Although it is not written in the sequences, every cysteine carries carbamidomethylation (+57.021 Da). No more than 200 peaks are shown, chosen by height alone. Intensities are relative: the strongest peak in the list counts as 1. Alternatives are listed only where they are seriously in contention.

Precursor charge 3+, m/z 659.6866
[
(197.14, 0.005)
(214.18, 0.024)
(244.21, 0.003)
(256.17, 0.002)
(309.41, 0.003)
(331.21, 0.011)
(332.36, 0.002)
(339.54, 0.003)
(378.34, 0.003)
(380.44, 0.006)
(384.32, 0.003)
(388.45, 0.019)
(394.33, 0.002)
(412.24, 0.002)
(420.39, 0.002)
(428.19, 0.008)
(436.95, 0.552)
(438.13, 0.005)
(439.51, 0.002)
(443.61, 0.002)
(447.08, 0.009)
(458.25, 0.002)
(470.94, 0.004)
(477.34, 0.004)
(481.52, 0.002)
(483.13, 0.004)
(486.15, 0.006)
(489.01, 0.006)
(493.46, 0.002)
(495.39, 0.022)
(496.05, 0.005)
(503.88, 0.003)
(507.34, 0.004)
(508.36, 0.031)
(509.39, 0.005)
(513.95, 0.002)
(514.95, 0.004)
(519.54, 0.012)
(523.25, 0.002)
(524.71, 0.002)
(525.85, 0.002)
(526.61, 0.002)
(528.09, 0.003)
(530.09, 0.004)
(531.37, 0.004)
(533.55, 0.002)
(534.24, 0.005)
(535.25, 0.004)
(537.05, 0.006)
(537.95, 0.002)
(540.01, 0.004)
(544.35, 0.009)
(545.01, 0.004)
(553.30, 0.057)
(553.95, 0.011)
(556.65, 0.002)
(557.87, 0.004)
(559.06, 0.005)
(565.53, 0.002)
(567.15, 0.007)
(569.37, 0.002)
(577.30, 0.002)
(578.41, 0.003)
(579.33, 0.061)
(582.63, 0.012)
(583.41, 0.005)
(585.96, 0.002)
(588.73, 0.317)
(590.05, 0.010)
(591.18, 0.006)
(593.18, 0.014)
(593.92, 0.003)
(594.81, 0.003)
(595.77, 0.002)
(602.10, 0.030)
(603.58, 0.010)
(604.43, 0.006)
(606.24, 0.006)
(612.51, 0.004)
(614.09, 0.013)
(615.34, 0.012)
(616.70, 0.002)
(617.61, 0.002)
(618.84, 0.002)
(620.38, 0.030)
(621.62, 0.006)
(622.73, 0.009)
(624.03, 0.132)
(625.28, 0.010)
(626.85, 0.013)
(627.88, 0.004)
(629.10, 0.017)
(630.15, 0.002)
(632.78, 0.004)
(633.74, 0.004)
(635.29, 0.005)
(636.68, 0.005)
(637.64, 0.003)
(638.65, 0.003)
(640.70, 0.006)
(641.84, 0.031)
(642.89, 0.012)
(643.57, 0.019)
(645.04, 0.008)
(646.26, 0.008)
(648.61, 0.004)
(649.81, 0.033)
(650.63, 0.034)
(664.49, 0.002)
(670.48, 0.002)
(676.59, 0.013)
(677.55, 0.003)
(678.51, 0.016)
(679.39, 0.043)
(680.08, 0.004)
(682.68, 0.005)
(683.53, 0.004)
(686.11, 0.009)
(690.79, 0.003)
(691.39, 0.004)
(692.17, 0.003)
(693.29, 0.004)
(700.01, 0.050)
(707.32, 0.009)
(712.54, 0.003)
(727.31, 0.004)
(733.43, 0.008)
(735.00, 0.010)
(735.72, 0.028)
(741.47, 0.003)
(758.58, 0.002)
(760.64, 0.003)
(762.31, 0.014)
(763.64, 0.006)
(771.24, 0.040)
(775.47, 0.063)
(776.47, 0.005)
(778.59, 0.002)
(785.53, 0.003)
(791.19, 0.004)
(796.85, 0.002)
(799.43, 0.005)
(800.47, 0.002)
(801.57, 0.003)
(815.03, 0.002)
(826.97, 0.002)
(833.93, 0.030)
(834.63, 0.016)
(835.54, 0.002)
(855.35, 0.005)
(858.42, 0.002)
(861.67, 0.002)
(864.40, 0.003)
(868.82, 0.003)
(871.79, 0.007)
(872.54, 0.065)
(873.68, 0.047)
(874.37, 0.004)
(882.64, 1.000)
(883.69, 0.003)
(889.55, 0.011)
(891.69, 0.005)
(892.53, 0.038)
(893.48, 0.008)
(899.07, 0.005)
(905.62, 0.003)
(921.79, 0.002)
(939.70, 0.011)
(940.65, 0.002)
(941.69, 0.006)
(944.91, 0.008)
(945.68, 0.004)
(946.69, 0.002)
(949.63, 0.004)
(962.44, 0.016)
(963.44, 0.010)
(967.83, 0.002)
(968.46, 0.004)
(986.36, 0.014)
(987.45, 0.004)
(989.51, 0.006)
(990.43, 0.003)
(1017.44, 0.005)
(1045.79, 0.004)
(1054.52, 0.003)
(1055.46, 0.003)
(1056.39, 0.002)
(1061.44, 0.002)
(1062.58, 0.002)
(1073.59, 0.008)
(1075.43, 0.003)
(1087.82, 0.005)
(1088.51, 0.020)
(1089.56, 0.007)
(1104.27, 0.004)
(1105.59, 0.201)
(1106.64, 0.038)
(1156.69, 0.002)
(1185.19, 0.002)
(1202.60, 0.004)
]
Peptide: VNPFR[Label:13C(6)]PGDSEPPVAAGAQR[Label:13C(6)]
Estimated confidence: 0.90
PTMs: a heavy SILAC label on R5 and a heavy SILAC label on R19; Formula: C73[13C]12H133N27O27; Calculated monoisotopic mass: 1976.0267 Da; Mass error: +5.7 ppm; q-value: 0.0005; Source protein: Zyxin (Zyx, Q62523); Measured neutral mass: 1976.038 Da; Stretches of unproven order: V1-N2, F4-R5, P6-E10, A15-R19
Peak assignments: b2 214.18 | y9(2+) 436.95 | y5 508.36 | y5 isotope 509.39 | b10(2+) 553.30 | y6 579.33 | y17(3+) 588.73 | b5 620.38 | b12(2+) 650.63 | y14(2+) 679.39 | b13(2+) 700.01 | y8 775.47 | y8 isotope 776.47 | y16(2+) 833.93 | y9 872.54 | y9 isotope 873.68 | y17(2+) 882.64 | b10 1105.59 | b10 isotope 1106.64

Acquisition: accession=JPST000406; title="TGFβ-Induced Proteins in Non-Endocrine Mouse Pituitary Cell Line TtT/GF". Sample from Mus musculus. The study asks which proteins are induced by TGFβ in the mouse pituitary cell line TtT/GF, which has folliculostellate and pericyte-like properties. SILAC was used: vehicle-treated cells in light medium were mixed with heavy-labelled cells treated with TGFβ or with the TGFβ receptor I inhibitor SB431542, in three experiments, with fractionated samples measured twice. The sample: strain: TtT/GF; material: cultured cells; silac mix: vehicle (light) and TGFβ (heavy); fraction: fraction 12. The digesting enzyme was trypsin. Data acquired on LTQ Orbitrap. Fragment masses are of low resolution, good to about 0.5 m/z.